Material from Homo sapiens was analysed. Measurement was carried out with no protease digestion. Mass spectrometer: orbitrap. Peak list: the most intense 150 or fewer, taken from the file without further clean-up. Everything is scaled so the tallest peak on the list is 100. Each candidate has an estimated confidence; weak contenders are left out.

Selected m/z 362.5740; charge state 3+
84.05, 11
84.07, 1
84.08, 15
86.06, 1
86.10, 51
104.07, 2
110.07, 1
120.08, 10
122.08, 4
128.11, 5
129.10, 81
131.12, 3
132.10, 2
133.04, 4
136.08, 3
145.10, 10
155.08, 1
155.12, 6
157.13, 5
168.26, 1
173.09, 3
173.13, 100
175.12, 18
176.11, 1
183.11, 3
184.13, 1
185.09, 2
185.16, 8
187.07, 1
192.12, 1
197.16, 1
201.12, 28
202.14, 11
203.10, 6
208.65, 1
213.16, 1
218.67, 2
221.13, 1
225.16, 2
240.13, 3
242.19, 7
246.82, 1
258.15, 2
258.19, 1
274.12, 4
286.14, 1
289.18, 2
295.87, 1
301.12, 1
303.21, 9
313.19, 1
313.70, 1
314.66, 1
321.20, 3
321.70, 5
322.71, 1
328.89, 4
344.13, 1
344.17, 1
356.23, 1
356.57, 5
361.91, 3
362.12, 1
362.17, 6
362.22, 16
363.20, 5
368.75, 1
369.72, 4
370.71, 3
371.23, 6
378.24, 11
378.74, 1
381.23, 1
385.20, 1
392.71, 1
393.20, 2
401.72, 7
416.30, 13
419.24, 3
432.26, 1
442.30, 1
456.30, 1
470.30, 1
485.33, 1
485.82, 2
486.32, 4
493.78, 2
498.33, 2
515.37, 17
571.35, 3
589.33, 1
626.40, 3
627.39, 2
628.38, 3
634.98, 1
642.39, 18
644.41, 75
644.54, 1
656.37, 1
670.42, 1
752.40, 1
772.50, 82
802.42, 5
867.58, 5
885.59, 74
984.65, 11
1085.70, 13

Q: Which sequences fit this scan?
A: TVIKEVLKR (confidence 0.99)

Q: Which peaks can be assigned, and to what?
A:
y_1	175.12
y_2	303.21
y_3	416.30
y_3(2+)	208.65
y_4	515.37
y_4(2+)	258.19
y_5	644.41
y_5(2+)	322.71
y_6	772.50
y_7	885.59
y_7(3+)	295.87
y_8	984.65
y_8(3+)	328.89
b_2	201.12
b_4	442.30
b_5	571.35
b_6	670.42
b_8(2+)	456.30
y_4-NH3	498.33
y_5-H2O	626.40
y_5-NH3	627.39
y_5-H2O(2+)	313.70
y_6-NH3(2+)	378.24
y_7-H2O	867.58
b_2-H2O	183.11
a_2	173.13
precursor-H2O(3+)	356.57
precursor	1085.70
int(VI-CO)	185.16
int(VI)	213.16
int(IK)	242.19
int(VIKE)	470.30
immonium E-H2O	84.05
immonium K-NH3	84.08
immonium L/I	86.10